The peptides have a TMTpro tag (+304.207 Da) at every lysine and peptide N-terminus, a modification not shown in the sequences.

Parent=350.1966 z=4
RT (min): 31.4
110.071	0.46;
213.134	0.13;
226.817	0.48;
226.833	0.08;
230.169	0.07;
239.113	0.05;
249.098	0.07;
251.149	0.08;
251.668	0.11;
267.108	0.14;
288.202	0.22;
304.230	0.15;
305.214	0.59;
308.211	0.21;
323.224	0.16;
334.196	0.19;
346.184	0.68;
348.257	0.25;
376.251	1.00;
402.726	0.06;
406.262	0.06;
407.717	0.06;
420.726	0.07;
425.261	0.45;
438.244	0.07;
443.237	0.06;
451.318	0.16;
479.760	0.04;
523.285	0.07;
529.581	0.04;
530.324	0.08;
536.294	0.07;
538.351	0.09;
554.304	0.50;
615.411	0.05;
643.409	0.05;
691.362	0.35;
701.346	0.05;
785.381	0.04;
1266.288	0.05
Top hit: AM(ox)AIHEHIR 99%
PTMs: oxidation on M2; Chemical formula: C54[13C]7H101N17[15N]2O16S; Explained intensity: 73%; Bonds covered: 7 of 8
Fragment matches: 110.071 = immonium H; 213.134 = y3 2+; 239.113 = int(HE-CO); 249.098 = int(HE-H2O); 251.149 = int(IH); 267.108 = int(HE); 288.202 = y2; 305.214 = whole tag; 334.196 = parent-CH4SO 4+; 346.184 = y5 2+; 348.257 = a1; 376.251 = b1; 402.726 = y6 2+; 425.261 = y3; 438.244 = y7 2+; 523.285 = b2; 530.324 = b3-CH4SO; 536.294 = y4-H2O; 554.304 = y4; 643.409 = b4-CH4SO; 691.362 = y5

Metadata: Protein digestion was performed with trypsin. The mass spectrometer used for acquisition was Orbitrap Fusion Lumos.